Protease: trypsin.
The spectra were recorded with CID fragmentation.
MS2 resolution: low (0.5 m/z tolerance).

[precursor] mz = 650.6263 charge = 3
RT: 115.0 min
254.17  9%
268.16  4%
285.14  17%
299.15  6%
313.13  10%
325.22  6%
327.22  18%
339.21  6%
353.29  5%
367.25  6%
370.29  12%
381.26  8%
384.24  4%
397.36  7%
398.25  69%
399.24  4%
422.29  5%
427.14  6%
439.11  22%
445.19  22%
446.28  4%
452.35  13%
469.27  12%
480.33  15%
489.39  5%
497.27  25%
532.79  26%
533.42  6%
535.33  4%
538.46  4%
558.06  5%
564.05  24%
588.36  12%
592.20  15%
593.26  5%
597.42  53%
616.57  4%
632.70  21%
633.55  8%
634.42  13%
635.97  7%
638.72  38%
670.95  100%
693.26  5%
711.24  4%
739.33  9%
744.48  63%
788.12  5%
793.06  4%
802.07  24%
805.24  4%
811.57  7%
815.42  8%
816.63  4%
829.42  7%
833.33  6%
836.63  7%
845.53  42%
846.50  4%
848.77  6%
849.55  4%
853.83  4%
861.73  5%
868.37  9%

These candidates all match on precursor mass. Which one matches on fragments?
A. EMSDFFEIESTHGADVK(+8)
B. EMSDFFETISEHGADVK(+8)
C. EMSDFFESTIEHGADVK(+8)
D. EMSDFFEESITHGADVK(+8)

C fits best. b and y ions matched to peaks: 10 for A, 10 for B, 12 for C and 10 for D.

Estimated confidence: confident
Ions assigned: 254.17: y(2); 422.29: y(4)-H2O; 439.11: y(8)++; 445.19: b(4)-H2O; 446.28: b(4)-H2O 13C; 480.33: y(5)-NH3 or y(9)-H2O++; 489.39: y(9)++; 497.27: y(5); 532.79: y(10)++; 564.05: y(15)+++; 588.36: y(11)-H2O++; 592.20: b(5)-H2O; 593.26: b(5)-H2O 13C; 597.42: y(11)++; 634.42: y(6); 670.95: y(12)++; 739.33: b(6)-H2O; 744.48: y(13)++; 802.07: y(14)++; 845.53: y(15)++; 868.37: b(7)-H2O